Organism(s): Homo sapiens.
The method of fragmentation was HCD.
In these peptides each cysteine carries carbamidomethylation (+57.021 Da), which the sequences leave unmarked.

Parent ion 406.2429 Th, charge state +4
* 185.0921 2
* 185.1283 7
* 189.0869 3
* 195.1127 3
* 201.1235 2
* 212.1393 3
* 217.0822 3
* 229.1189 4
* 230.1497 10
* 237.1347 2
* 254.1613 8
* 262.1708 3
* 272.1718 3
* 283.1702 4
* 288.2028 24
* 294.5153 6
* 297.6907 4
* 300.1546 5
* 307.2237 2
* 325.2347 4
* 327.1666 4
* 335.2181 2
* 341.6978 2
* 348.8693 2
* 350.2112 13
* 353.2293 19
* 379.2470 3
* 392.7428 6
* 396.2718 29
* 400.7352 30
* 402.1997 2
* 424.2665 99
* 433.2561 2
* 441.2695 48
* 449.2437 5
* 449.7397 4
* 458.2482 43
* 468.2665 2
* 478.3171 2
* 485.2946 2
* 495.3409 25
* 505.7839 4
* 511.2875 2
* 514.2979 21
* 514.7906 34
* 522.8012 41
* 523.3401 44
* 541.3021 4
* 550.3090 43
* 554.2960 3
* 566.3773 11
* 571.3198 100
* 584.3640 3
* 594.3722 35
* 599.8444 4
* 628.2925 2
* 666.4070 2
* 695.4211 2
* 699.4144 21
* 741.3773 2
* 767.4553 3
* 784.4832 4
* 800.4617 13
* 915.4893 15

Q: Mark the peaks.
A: 288.2028 -> y2 +IR | 514.2979 -> y4 +PE | 571.3198 -> y5 +G | 699.4144 -> y6 +K | 350.2112 -> y6(2+) | 800.4617 -> y7 +T | 400.7352 -> y7(2+) | 915.4893 -> y8 +D | 458.2482 -> y8(2+) | 514.7906 -> y9(2+) +L | 550.3090 -> y10(2+) +A | 599.8444 -> y11(2+) +V | 254.1613 -> b2 +RP | 353.2293 -> b3 +V | 424.2665 -> b4 +A | 523.3401 -> b5 +V | 262.1708 -> b5(2+) | 594.3722 -> b6 +A | 297.6907 -> b6(2+) | 554.2960 -> y5-17 | 341.6978 -> y6-17(2+) | 449.2437 -> y8-18(2+) | 449.7397 -> y8-17(2+) | 505.7839 -> y9-18(2+) | 541.3021 -> y10-18(2+) | 237.1347 -> b2-17 | 335.2181 -> b3-18 | 325.2347 -> a3 | 396.2718 -> a4 | 495.3409 -> a5 | 566.3773 -> a6 | 185.1283 -> AL internal | 189.0869 -> DT-28 internal | 201.1235 -> LD-28 internal | 212.1393 -> TK-18 internal | 217.0822 -> DT internal | 229.1189 -> LD internal | 230.1497 -> TK internal | 300.1546 -> ALD internal | 402.1997 -> DTKG internal

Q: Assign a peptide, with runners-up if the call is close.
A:
* RPVAVALDTKGPEIR (prob. 0.99)

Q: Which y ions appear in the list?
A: y2, y4, y5, y6, y7, y8, y9, y10 and y11.

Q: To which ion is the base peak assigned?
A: That's y5 at m/z 571.3198, in other words the last 5 residues (GPEIR), charge 1+.

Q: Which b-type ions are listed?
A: b2, b3, b4, b5 and b6.